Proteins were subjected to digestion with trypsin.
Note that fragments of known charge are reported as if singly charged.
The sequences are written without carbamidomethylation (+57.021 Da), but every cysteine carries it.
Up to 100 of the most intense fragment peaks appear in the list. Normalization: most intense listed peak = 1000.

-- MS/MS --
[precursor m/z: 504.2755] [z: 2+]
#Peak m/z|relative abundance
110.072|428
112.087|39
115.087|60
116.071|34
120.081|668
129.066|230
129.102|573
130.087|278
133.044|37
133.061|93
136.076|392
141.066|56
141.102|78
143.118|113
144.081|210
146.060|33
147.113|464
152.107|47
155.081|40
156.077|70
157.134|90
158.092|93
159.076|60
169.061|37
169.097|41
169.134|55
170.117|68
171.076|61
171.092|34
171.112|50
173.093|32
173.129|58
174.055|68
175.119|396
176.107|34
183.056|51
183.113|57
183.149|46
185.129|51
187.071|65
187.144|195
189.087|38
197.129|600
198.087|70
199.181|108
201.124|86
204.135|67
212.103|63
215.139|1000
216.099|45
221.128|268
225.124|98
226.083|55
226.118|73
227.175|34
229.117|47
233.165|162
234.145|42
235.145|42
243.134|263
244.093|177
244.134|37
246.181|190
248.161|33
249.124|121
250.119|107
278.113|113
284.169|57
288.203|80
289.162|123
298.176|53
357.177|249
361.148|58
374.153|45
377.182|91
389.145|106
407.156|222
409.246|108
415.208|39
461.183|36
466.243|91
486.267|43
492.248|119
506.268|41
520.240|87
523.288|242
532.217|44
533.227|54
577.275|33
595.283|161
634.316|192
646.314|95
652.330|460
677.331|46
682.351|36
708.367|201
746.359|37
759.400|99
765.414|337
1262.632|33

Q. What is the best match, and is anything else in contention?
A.
  EIIENYVK (0.99)

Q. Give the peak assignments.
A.
m/z 129.10: y1-H2O
m/z 130.09: y1-NH3
m/z 136.08: imm. Y
m/z 147.11: y1
m/z 215.14: a2
m/z 225.12: b2-H2O
m/z 243.13: b2
m/z 246.18: y2
m/z 357.18: int IEN
m/z 377.18: int NYV
m/z 389.15: int ENY-H2O
m/z 407.16: int ENY
m/z 409.25: y3
m/z 520.24: int IENY
m/z 523.29: y4
m/z 634.32: y5-H2O
m/z 652.33: y5
m/z 765.41: y6